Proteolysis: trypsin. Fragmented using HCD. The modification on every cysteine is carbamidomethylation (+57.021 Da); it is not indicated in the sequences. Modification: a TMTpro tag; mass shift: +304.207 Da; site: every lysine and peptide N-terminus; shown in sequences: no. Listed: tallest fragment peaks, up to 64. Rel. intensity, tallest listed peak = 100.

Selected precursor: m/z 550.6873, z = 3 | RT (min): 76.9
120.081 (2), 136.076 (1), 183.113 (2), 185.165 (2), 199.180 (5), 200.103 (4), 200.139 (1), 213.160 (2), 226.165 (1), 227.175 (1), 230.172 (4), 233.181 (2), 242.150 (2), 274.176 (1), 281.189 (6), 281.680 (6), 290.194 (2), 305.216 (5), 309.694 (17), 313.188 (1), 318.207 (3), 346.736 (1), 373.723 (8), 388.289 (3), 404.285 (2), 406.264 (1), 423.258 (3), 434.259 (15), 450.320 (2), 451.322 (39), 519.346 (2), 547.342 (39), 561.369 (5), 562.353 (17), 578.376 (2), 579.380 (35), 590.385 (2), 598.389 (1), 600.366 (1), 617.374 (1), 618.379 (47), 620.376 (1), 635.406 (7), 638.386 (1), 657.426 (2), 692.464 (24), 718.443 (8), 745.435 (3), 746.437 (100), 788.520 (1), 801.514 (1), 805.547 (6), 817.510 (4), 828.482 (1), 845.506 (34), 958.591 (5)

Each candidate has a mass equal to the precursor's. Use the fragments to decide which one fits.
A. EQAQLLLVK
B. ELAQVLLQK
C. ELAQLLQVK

Answer: B

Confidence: 99%
Annotated peaks: 746.437 b4, 618.379 b3, 451.322 y1, 547.342 b2, 579.380 y2, 845.506 b5, 692.464 y3, 562.353 y2-NH3, 434.259 b1, 718.443 a4, 805.547 y4, 281.680 y2-NH3 2+, 958.591 b6, 561.369 y2-H2O, 305.216 intact tag, 199.180 LL-CO internal, 817.510 a5, 200.103 AQ internal, 290.194 y2 2+, 185.165 VL-CO internal, 590.385 a3, 213.160 VL internal, 519.346 a2, 242.150 LQ internal, 226.165 y1 2+, 227.175 LL internal, 828.482 b5-NH3, 406.264 a1, 600.366 b3-H2O, 346.736 y3 2+, 313.188 LAQ internal, 788.520 y4-NH3